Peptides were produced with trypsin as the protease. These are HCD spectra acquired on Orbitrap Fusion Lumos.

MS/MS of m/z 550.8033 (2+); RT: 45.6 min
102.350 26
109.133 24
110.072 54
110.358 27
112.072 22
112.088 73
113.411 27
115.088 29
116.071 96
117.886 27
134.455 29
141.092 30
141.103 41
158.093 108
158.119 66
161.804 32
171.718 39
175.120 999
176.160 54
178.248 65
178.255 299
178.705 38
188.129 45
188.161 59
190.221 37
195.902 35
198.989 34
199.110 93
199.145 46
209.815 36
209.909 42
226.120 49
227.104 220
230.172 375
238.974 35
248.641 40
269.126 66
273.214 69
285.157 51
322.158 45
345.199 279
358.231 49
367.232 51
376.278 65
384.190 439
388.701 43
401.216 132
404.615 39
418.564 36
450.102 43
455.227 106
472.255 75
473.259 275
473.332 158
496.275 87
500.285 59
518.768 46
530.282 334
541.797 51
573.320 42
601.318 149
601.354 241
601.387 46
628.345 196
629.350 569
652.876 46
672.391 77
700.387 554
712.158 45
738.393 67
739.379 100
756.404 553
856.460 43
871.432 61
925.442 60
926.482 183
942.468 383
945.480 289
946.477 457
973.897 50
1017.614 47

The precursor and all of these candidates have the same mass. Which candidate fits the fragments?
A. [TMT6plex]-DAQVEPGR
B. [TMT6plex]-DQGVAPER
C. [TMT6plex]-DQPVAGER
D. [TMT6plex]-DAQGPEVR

B
How many b and y ions does each candidate match? 4 for A, 11 for B, 6 for C and 6 for D.

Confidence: near certain
Peak identities: immonium R-NH3 112.088; y1-NH3 158.093; y1 175.120; int. PE-CO 199.110; int. PE 227.104; intact tag 230.172; int. QGV 285.157; b1 345.199; y3-NH3 384.190; y3 401.216; y4-NH3 455.227; y4 472.255; b2 473.259; b3 530.282; precursor-H2O++ 541.797; a4 601.354; y6 628.345; b4 629.350; a5 672.391; b5 700.387; y7-H2O 738.393; y7-NH3 739.379; y7 756.404; b7 926.482